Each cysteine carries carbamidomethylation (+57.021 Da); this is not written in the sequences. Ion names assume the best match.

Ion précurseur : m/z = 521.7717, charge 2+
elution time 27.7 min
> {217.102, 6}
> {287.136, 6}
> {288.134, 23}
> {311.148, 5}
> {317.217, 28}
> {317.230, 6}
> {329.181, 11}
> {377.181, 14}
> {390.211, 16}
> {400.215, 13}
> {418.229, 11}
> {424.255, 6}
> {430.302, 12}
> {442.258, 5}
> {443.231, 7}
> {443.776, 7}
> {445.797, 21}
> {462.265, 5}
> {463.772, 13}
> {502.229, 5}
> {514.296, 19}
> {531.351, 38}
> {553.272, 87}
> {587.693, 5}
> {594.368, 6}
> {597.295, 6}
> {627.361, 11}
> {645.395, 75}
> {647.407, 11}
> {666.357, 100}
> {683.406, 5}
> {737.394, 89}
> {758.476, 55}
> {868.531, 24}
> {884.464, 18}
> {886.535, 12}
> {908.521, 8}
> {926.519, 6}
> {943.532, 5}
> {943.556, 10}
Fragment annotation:
288.134 → b3-H2O
377.181 → b4
390.211 → y3
553.272 → y4
666.357 → y5
737.394 → y6
884.464 → y7
Leading candidate: ASFALYNTR 99%
Molecular formula: C47H71N13O14
Backbone bonds with an ion: 5 of 8
Organism: Brucella abortus
Precursor neutral mass: 1041.529 Da
Residues whose order the peaks leave open: A1-S2, N7-R9

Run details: The sample material stems from Brucella abortus. The digest was prepared with trypsin. Acquisition was done on timsTOF Pro.